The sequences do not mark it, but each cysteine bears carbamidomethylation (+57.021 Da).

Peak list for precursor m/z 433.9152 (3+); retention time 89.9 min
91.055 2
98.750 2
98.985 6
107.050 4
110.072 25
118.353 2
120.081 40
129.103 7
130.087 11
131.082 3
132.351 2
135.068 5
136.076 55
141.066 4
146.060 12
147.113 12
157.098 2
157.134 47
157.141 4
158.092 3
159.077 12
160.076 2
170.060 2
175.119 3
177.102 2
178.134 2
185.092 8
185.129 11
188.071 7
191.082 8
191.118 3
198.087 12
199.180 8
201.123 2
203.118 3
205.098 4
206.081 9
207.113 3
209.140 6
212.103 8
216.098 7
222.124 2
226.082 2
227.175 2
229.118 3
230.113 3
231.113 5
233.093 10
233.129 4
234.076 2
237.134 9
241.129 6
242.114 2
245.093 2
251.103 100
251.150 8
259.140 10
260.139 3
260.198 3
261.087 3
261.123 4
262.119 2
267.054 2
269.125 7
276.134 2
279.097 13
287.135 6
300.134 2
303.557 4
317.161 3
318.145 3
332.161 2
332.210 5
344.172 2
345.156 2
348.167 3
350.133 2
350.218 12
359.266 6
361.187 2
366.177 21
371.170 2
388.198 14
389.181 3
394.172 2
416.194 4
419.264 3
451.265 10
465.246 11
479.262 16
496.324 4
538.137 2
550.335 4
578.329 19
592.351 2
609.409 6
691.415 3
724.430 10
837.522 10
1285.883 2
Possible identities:
1) DYAILDLHVIK, probability 99%
Mods: none; Calculated monoisotopic mass: 1298.7234 Da; Cleavages seen: 9 of 10; Measured neutral mass: 1298.724 Da
Peaks accounted for:
- 147.11: y1
- 260.20: y2
- 359.27: y3
- 496.32: y4
- 609.41: y5
- 724.43: y6
- 837.52: y7
- 419.26: y7++
- 279.10: b2
- 350.13: b3
- 129.10: y1-H2O
- 130.09: y1-NH3
- 261.09: b2-H2O
- 251.10: a2
- 350.22: internal-LHV
- 366.18: internal-DLH
- 465.25: internal-DLHV
- 479.26: internal-LDLH
- 110.07: Imm-H
- 136.08: Imm-Y

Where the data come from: The sample was obtained from Staphylococcus aureus. Proteolytic enzyme: trypsin. Acquisition was done on Q Exactive HF.